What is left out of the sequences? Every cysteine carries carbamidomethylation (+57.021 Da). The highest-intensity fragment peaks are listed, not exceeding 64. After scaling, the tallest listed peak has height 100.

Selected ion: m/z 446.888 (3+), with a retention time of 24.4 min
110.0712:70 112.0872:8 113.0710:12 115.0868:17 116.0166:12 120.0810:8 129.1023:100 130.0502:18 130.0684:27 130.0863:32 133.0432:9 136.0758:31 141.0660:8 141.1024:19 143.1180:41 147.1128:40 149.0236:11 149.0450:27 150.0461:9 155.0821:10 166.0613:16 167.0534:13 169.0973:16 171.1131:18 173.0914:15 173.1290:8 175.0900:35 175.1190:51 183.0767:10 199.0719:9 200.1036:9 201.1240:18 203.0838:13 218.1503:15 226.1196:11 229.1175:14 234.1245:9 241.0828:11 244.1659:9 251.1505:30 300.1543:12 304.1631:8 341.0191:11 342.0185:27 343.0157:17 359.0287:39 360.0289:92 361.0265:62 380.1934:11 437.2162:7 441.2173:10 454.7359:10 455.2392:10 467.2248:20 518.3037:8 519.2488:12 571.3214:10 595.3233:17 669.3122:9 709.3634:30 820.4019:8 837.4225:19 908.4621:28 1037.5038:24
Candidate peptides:
#1 MAVEAQNKYER	near certain
Mods: none
Molecular formula: C56H91N17O19S
Monoisotopic mass: 1337.6398 Da
Intensity explained: 26%
Bonds covered: 9 of 10
Protein match: Nucleoprotein TPR (TPR, G1T2Y5)
Residues: 1074-1084
Taxon: Oryctolagus cuniculus
Observed mass: 1337.642 Da
Residues the ladder does not order: M1-A2
Ions assigned: immonium R-NH3 at 112.0872 | immonium Y at 136.0758 | a2 at 175.0900 | y1 at 175.1190 | b2 at 203.0838 | internal-AVE at 300.1543 | y2 at 304.1631 | prec-NH3+++ at 441.2173 | y7++ at 454.7359 | y7++ isotope at 455.2392 | y3 at 467.2248 | y8++ at 519.2488 | y4 at 595.3233 | y5 at 709.3634 | y6-NH3 at 820.4019 | y6 at 837.4225 | y7 at 908.4621 | y8 at 1037.5038

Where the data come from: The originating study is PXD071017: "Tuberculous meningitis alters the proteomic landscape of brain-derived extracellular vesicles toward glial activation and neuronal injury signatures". The sample originates from Oryctolagus cuniculus. Experimental condition: material: brain-derived extracellular vesicles. Protease used: trypsin. Instrument: Orbitrap Exploris 240.